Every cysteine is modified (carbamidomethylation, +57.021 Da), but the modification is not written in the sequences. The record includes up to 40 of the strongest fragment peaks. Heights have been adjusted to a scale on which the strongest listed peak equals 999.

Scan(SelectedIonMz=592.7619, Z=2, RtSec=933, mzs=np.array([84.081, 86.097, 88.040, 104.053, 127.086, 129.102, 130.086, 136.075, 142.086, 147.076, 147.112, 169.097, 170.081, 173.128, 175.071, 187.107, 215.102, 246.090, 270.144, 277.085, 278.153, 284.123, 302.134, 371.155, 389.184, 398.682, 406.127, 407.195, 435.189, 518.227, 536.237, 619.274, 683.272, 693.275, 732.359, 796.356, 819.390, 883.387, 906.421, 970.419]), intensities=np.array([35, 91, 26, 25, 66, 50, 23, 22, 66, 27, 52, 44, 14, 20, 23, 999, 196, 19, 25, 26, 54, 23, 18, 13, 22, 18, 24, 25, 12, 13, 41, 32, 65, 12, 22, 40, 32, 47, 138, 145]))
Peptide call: DVSSLM[+15.9949]EEMK
Chance of being right: 0.99
Modified residues: oxidation on M6
Calculated mass: 1183.5101 Da
Precursor mass error: -0.7 ppm
Protein: Serine--tRNA ligase (serS, A3DI04)
Matched peaks:
84.081 K-NH3 immonium
86.097 L/I immonium
88.040 a1+
104.053 M immonium
129.102 y1-H2O+
130.086 y1-NH3+
147.076 int. SS-CO
147.112 y1+
175.071 int. SS
187.107 a2+
215.102 b2+
277.085 int. M[+15.9949]E
278.153 y2+
284.123 b3-H2O+
302.134 b3+
371.155 b4-H2O+
389.184 y3-H2O+
398.682 y6++
406.127 int. M[+15.9949]EE
407.195 y3+
435.189 int. SSLM[+15.9949]
518.227 y4-H2O+
536.237 y4+
619.274 y5-CH4SO+
683.272 y5+
732.359 y6-CH4SO+
796.356 y6+
819.390 y7-CH4SO+
883.387 y7+
906.421 y8-CH4SO+
970.419 y8+

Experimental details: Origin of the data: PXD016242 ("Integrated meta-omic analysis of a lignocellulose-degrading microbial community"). Conditions of this sample: organism: SEM1b microbial consortium (Ruminiclostridium thermocellum, Coprothermobacter proteolyticus, Methanothermobacter thermautotrophicus and others); material: cells from culture; medium: spruce cellulose medium; time: 18 h. Peptides were generated by digestion with trypsin. Recorded with HCD fragmentation (instrument: Q Exactive).